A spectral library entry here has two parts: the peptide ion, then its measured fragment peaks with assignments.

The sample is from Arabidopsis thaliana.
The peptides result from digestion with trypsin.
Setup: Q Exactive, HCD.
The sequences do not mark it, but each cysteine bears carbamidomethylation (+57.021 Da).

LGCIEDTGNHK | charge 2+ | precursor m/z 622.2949
110.072	12	imm(H)
129.103	8	y(1)-H2O+
133.043	73	imm(C(cam))
147.113	12	y(1)+
171.113	15	b(2)+
188.140	12	?
201.033	7	?
218.060	30	internal GC
240.135	32	?
244.166	24	?
246.128	56	internal CI-CO
266.162	13	y(2)-H2O+
274.123	12	internal CI
284.172	23	y(2)+
303.149	22	a(3)+
325.224	8	?
331.144	94	b(3)+
353.220	8	?
398.215	7	y(3)+
455.238	15	y(4)+
528.728	8	y(9)-NH3++
537.239	17	y(9)++
538.275	7	y(5)-H2O+
539.262	11	y(5)-NH3+
556.285	49	y(5)+
565.749	14	y(10)++
604.328	9	?
626.255	7	?
653.301	8	y(6)-H2O+
654.259	18	?
671.313	48	y(6)+
672.305	7	?
765.321	10	?
782.345	33	y(7)-H2O+
783.336	22	y(7)-NH3+
800.356	100	y(7)+
895.424	8	y(8)-H2O+
896.417	10	y(8)-NH3+
913.440	49	y(8)+
1130.493	13	y(10)+
ID confidence: high, 99%

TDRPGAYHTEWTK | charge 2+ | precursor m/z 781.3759
110.072	14	imm(H)
129.103	24	y(1)-H2O+
130.065	20	?
130.086	13	y(1)-NH3+
147.113	29	y(1)+
159.092	24	imm(W)
173.438	14	?
230.150	11	y(2)-H2O+
248.161	48	y(2)+
373.184	40	b(3)+
434.241	55	y(3)+
435.716	16	?
449.713	28	b(8)++
477.233	10	?
478.226	11	?
491.231	27	b(9)-H2O++
500.237	39	b(9)++
542.745	21	?
550.763	16	?
555.753	53	b(10)-H2O++
563.283	18	y(4)+
564.758	100	b(10)++
598.292	13	b(6)+
634.792	24	?
643.800	35	?
648.794	14	b(11)-H2O++
657.798	30	b(11)++
664.331	32	y(5)+
673.337	41	y(11)++
686.311	10	?
699.320	28	b(12)-H2O++
708.325	35	b(12)++
759.366	19	?
761.360	28	b(7)+
763.368	10	?
772.370	42	parent-H2O++
870.425	12	a(8)+
898.419	31	b(8)+
1100.516	12	a(10)+
1128.511	34	b(10)+
ID confidence: high, 99%

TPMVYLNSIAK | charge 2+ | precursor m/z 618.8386
102.055	42	?
104.053	48	imm(M)
120.081	86	?
129.066	23	?
129.103	82	y(1)-H2O+
136.076	87	imm(Y)
141.102	36	?
147.076	34	?
147.113	42	y(1)+
153.102	24	?
159.091	46	?
169.097	25	?
169.134	30	?
171.113	59	a(2)+
173.434	100	?
175.071	27	?
199.108	32	b(2)+
199.180	27	?
201.106	32	?
201.124	48	y(2)-NH3+
203.122	35	?
214.083	23	?
215.102	31	?
218.150	25	y(2)+
229.100	34	?
229.120	24	?
230.077	31	?
245.077	29	?
272.172	64	?
330.148	28	b(3)+
359.118	26	?
518.292	29	?
532.309	26	y(5)+
645.394	31	y(6)+
665.367	42	?
778.454	51	?
808.453	90	y(7)+
877.497	28	?
907.528	68	y(8)+
1038.560	50	y(9)+
ID confidence: high, 99%

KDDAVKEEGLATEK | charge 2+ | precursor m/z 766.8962
101.071	40	?
129.102	70	y(1)-H2O+
130.086	13	y(1)-NH3+
147.113	44	y(1)+
173.423	100	?
173.442	41	?
175.119	28	?
187.108	15	?
226.119	26	b(2)-H2O+
244.130	28	b(2)+
258.144	9	y(2)-H2O+
276.155	12	y(2)+
327.167	9	?
359.156	29	b(3)+
377.206	36	y(3)+
377.324	10	?
426.286	13	?
438.234	27	?
448.238	12	y(4)+
481.242	80	?
498.270	33	?
501.268	28	a(5)+
529.258	46	b(5)+
543.238	12	?
552.287	11	?
618.352	16	y(6)+
645.336	32	y(12)++
651.303	10	?
702.847	11	y(13)++
703.354	13	y(13)++ isotope
729.374	11	y(7)-H2O+
747.392	10	y(7)+
757.895	46	parent-H2O++
758.388	50	parent-NH3++
762.327	14	?
876.427	35	y(8)+
974.421	28	?
975.430	49	?
1004.531	41	y(9)+
1103.598	11	y(10)+
ID confidence: high, 99%

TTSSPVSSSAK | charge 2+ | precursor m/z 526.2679
110.072	19	?
129.103	34	y(1)-H2O+
130.087	69	y(1)-NH3+
136.076	8	?
147.077	10	?
147.113	21	y(1)+
149.072	11	?
156.077	28	?
157.098	35	?
159.077	16	internal SA
169.134	11	?
173.428	12	?
175.108	69	a(2)+
185.092	29	b(2)-H2O+
203.103	49	b(2)+
226.118	9	?
240.098	14	?
254.113	14	?
258.109	10	?
261.156	13	?
269.114	11	?
272.126	18	b(3)-H2O+
338.188	35	y(7)++
341.223	13	?
359.157	9	b(4)-H2O+
392.215	14	y(4)+
433.747	17	?
452.231	9	?
462.248	21	?
477.264	11	?
479.247	42	y(5)+
495.247	10	?
578.318	12	y(6)+
601.370	12	?
622.331	12	?
675.369	100	y(7)+
729.431	10	?
762.403	37	y(8)+
831.430	9	y(9)-H2O+
849.433	98	y(9)+
ID confidence: high, 99%